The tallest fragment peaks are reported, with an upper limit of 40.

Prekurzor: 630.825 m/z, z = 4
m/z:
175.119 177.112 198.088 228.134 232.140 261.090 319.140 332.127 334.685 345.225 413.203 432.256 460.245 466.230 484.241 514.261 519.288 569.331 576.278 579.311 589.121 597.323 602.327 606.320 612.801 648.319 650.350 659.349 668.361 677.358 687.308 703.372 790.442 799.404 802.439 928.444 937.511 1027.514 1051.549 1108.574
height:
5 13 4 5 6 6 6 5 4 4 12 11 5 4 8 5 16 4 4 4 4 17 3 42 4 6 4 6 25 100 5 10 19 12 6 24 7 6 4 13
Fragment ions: 175.12 (y1); 232.14 (y2); 345.23 (y3); 432.26 (y4); 519.29 (y5); 606.32 (y6); 677.36 (y7); 790.44 (y8); 937.51 (y9); 1051.55 (y10); 1108.57 (y11); 413.20 (b4); 484.24 (b5); 597.32 (b6); 668.36 (b7); 799.40 (b8); 928.44 (b9); 1027.51 (b10); 659.35 (y7-H2O); 466.23 (b5-H2O); 579.31 (b6-H2O); 650.35 (b7-H2O); 569.33 (a6); 228.13 (internal VQ); 261.09 (internal ME); 319.14 (internal GNF); 332.13 (internal AME)
Proposed sequence: PSLDALAMEVQSAVGNFIASSSLGR [99%]
PTMs: none | Molecular formula: C108H178N30O37S | Monoisotopic mass: 2519.2690 Da | Explained intensity: 84% | Bond coverage: 18 of 24 | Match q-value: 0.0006 | Protein match: Type IV pilus assembly protein PilM (pilM, A0AAE6DI99) | Residues: 270-294 | Protein's organism: Cupriavidus necator | Residues the ladder does not order: P1-D4, Q11-V14

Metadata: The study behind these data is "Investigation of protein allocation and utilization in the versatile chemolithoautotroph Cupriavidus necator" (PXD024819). The sample was sourced from Cupriavidus necator H16. Experimental condition: strain: H16 (DSM 428); genome: GCA_000009285.2; material: whole cells; setting: chemostat steady state; medium: minimal medium, ammonium limitation (fructose carbon source); dilution rate: 0.20 per hour. Digestion: trypsin. Fragmentation was carried out by HCD, with Q Exactive HF as the instrument.